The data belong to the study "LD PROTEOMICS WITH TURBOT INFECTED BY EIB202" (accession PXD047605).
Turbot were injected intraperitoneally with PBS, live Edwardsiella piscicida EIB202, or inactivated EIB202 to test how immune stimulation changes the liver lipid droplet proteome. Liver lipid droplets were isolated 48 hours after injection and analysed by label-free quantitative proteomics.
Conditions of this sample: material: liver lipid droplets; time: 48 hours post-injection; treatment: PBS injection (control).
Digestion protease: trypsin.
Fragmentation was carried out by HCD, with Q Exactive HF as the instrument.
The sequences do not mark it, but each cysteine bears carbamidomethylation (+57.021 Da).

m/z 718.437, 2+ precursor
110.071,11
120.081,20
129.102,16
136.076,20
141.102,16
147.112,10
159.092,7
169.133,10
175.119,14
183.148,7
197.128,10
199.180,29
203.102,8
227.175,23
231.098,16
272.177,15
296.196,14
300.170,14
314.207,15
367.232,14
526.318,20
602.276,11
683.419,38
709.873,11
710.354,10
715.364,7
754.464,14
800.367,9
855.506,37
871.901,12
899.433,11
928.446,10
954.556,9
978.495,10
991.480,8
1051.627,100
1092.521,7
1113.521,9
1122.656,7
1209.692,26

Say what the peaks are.
y1 175.119, y7 683.419, y8 754.464, y9 855.506, y11 1051.627, y11++ 526.318, y12 1122.656, y13 1209.692, b2 227.175, b3 314.207, y3-NH3 300.170, b3-H2O 296.196, b4-H2O 367.232, a2 199.180, internal PV-CO 169.133, internal PV 197.128

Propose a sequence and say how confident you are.
LISAPVTAPAVVAAR (confident, 99%)

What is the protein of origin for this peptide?
Intersectin-1 (SMAX5B_008644, A0A2U9CFU4), residues 1002 to 1016; it is shared, with other genes numbering 2.

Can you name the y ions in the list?
y1, y7, y8, y9, y11, y12 and y13.

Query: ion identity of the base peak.
At m/z 1051.627 the ion is y11, which denotes the last 11 residues (PVTAPAVVAAR), charge 1+.